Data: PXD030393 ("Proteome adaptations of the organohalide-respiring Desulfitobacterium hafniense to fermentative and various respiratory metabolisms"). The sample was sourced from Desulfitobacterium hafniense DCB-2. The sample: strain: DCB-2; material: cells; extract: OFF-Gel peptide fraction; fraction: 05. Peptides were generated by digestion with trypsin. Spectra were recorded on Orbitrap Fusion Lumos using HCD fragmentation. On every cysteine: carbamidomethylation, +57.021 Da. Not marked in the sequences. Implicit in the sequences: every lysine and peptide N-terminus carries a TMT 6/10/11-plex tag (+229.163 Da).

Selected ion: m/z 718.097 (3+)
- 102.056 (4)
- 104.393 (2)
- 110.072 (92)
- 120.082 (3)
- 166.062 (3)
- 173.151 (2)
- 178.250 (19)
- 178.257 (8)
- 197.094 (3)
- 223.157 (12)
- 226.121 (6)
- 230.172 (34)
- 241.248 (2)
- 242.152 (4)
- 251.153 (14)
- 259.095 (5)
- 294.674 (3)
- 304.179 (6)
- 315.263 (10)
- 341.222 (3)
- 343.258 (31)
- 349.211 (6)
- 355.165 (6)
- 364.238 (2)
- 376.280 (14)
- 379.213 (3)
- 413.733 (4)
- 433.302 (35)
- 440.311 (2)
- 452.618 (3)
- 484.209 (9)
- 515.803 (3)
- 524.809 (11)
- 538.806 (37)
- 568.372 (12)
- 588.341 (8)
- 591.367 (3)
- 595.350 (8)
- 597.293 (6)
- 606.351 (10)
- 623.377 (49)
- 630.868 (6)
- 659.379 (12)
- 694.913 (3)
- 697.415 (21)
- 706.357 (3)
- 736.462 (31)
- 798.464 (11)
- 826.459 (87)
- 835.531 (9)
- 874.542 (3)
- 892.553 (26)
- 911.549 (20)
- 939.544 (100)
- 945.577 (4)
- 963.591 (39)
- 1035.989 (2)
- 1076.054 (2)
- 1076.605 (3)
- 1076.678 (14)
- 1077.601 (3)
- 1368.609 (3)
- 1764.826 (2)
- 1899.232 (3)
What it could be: {"LPQEELHLAGVIW[Trp->Kynurenin]GK": 0.90}
Mods: oxidation to kynurenine on W13 | Calculated mass: 2151.2458 Da | Intensity explained: 87% | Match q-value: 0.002 | Protein match: Phenylalanine--tRNA ligase beta subunit (pheT, B8G0L9) | Position in protein: 592-606 | Organism: Desulfitobacterium hafniense | Observed mass: 2151.269 Da
Marked peaks:
mz,ion
939.544,b_6
110.072,Imm-H
826.459,b_5
623.377,y_3
963.591,y_7
538.806,b_7(2+)
433.302,y_2
230.172,tag ion
343.258,b_1
736.462,y_4
892.553,y_6
697.415,b_4
911.549,a_6
251.153,int LH
376.280,y_1
1076.678,y_8
568.372,b_3
223.157,int LH-CO
659.379,b_10(2+)
798.464,a_5
606.351,y_3-NH3
315.263,a_1
484.209,int PQEE
835.531,y_5
595.350,b_8(2+)
226.121,int PQ
355.165,int PQE
630.868,b_9(2+)
597.293,int PQEEL
259.095,int EE
102.056,Imm-E
242.152,int LAG
1077.601,b_7 13C
341.222,int LAGV
1076.605,b_7
379.213,int HLAG
364.238,int LHL
440.311,b_2